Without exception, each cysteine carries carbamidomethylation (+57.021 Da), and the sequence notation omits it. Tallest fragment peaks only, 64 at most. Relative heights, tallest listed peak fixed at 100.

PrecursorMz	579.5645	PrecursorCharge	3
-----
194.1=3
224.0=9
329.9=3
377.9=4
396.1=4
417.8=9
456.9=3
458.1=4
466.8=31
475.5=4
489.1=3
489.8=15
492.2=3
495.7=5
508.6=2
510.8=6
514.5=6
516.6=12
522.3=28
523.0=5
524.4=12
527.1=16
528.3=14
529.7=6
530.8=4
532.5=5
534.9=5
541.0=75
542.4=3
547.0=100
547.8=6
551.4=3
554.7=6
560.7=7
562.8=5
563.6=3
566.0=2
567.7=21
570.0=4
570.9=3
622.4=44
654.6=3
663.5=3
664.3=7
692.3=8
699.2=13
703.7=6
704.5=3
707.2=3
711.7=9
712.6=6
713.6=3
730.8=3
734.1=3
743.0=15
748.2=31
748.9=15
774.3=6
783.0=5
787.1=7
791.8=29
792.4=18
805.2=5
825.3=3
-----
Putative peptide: GPSAT(+79.97)PVDCS(+79.97)LCGKK (98%)
Elemental formula: C64H111N19O29P2S2 | Error: +0.3 ppm | Explained intensity: 43% | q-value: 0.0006 | Protein match: Speedy protein A (Spdya, Q5IBH7) | Order taken from the database: G1-P2, A4-T5, P6-V7, C9-L11, C12-K15
Labelled peaks: 224.0 [b3-H2O], 396.1 [b5-H3PO4], 417.8 [y7-H3PO4²⁺], 466.8 [y7²⁺], 492.2 [y4], 524.4 [y8²⁺], 547.0 [precursor-H3PO4³⁺], 622.4 [y10²⁺], 699.2 [y12-H3PO4²⁺], 743.0 [y13-H3PO4²⁺], 748.2 [y12²⁺], 791.8 [y13²⁺], 805.2 [b8]

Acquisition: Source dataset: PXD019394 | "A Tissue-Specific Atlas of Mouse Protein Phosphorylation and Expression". Sample: Mus musculus. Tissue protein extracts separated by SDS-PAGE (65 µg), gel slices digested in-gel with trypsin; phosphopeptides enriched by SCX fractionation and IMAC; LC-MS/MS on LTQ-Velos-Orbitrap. Recorded for this sample: run type: fraction series; material: testis; extract: phosphopeptides, SCX-IMAC enrichment; fraction: 5. Digestion protease: trypsin. Frag. method: CID. Fragment tolerance: 0.5 m/z.